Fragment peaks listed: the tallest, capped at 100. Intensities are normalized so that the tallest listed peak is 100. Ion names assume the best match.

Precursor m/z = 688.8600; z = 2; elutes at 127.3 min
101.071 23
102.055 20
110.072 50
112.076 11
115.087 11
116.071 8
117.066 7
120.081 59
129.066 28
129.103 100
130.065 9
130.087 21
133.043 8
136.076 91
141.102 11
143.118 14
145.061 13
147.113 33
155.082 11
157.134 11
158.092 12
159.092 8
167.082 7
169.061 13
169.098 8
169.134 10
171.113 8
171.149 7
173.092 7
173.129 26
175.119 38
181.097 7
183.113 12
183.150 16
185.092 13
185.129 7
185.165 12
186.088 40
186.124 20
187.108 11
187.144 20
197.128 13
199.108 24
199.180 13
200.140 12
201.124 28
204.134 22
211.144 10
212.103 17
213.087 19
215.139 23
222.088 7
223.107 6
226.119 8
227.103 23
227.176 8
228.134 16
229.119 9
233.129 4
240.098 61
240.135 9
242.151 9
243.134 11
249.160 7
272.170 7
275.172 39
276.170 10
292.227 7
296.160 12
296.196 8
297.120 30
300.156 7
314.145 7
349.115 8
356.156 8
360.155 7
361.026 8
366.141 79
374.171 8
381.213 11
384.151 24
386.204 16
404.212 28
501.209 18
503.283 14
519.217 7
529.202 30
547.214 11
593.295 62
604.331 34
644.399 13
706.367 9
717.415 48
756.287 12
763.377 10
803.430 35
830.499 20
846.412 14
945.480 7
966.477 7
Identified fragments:
147.113 y1 +K
204.134 y2 +G
275.172 y3 +A
404.212 y4 +E
503.283 y5 +V
604.331 y6 +T
717.415 y7 +L
830.499 y8 +I
240.098 b2 +[-17.0265]-QQ
297.120 b3 +G
384.151 b4 +S
547.214 b5 +Y
129.103 y1-H2O
130.087 y1-NH3
186.124 y2-H2O
187.108 y2-NH3
386.204 y4-H2O
222.088 b2-H2O
366.141 b4-H2O
529.202 b5-H2O
212.103 a2
356.156 a4
519.217 a5
300.156 int VEA
101.071 imm. Q
102.055 imm. E
136.076 imm. Y
Proposed peptide: [-17.0265]-QQGSYILTVEAGK
Est. probability: 0.99
Next best: none close
Modified residues: cyclisation to pyroglutamate on the N-terminus
Chemical formula: C61H97N15O21
Calculated mass: 1375.6983 Da
Precursor error: +5.2 ppm
Bond coverage: 11 of 12
Observed mass: 1375.705 Da
Stretches of unproven order: Q1-Q2

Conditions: Sample species: Homo sapiens. Conditions of this sample: material: peripheral blood mononuclear cells; treatment: untreated control; extract: nuclear proteins; method: Q Exactive LC-MS/MS. Proteins were cut into peptides with trypsin. These are HCD spectra.